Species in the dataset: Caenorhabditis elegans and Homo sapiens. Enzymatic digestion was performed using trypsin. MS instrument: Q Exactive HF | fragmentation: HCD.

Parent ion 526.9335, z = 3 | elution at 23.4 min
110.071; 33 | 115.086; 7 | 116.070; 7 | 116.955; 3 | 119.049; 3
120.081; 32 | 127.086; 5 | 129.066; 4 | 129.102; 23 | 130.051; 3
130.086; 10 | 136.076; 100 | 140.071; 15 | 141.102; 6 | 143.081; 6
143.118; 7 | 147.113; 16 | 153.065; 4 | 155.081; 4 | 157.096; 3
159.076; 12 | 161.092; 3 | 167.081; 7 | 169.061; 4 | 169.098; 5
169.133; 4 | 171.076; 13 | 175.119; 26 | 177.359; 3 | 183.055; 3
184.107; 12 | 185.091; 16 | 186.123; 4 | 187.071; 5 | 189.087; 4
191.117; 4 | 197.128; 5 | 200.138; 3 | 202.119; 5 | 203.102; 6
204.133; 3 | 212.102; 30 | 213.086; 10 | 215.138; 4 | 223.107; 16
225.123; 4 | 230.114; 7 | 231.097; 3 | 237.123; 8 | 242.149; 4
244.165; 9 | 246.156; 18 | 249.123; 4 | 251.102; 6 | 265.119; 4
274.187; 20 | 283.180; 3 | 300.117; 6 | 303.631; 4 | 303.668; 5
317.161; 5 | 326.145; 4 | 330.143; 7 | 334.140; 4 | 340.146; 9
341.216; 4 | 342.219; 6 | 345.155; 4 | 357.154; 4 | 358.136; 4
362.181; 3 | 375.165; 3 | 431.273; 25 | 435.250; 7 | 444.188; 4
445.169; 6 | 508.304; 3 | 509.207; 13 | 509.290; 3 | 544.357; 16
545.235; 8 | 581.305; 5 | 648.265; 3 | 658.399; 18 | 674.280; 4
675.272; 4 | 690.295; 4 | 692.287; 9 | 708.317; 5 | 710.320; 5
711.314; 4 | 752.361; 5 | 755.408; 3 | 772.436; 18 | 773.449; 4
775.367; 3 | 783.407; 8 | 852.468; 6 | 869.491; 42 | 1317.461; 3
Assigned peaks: immonium Y (136.076) | y1 (175.119) | a2 (202.119) | b2-H2O (212.102) | b2-NH3 (213.086) | b2 (230.114) | y2 (246.156) | internal PNN (326.145) | b3-H2O (375.165) | y3 (431.273) | y7++ (435.250) | y4 (544.357) | y5 (658.399) | b6-H2O (692.287) | y6-NH3 (755.408) | y6 (772.436) | y7-NH3 (852.468) | y7 (869.491)
Possible identities: {"QTYSTEPNNLK[Carbamidomethyl]AR": 0.90}
Mods: carbamidomethylation on K11 | Elemental formula: C66H107N21O24 | Calculated mass: 1577.7798 Da | Mass error: -0.7 ppm | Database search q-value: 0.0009 | From protein: Large ribosomal subunit protein eL28 (RPL28, P46779) | Species: Homo sapiens